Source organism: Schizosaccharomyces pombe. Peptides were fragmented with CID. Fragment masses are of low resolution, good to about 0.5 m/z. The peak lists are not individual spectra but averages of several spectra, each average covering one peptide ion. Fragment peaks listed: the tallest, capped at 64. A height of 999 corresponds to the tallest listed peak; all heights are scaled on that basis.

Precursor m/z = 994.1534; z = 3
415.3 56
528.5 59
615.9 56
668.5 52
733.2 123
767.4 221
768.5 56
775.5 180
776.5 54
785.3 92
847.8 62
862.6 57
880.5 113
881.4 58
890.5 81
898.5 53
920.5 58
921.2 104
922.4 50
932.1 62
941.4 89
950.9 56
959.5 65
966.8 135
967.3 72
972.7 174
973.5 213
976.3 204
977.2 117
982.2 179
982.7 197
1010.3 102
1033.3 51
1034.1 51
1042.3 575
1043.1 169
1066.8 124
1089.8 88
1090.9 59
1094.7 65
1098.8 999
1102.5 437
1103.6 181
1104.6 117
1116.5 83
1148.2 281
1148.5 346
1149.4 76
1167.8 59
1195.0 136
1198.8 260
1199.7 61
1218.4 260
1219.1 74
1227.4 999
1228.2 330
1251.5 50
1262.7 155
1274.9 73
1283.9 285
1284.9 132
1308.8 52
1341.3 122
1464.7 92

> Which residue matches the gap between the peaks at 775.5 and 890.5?
The spacing of 115.0 matches aspartate (D), whose residue mass is 115.0.

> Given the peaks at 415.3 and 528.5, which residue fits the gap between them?
Spacing 113.2 -> leucine or isoleucine (L/I), residue mass 113.1.

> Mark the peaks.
{"y7": 775.5, "y8 +D": 890.5, "y10 +PD": 1102.5, "y11²⁺ +K": 615.9, "y13 +FS": 1464.7, "y13²⁺": 733.2, "y16²⁺ +M[Oxidation]ND": 921.2, "y18²⁺ +NQ": 1042.3, "y19²⁺ +I": 1098.8, "y20²⁺ +V": 1148.5, "y21²⁺ +T": 1198.8, "y22²⁺ +G": 1227.4, "y23²⁺ +L": 1283.9, "y24²⁺ +D": 1341.3, "b4": 415.3, "b5 +L": 528.5, "b8 +GTV": 785.3, "b9 +I": 898.5, "b8-H2O": 767.4, "b9-H2O": 880.5, "b20-H2O²⁺": 1094.7, "b22-NH3²⁺ or b22-H2O²⁺": 1195.0, "b8-H2O isotope": 768.5, "y7 isotope": 776.5, "b9-H2O isotope": 881.4}

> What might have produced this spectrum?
{"LGEDLGTVINQM[Oxidation]NDFSKPDDSISEIVK": "99%"}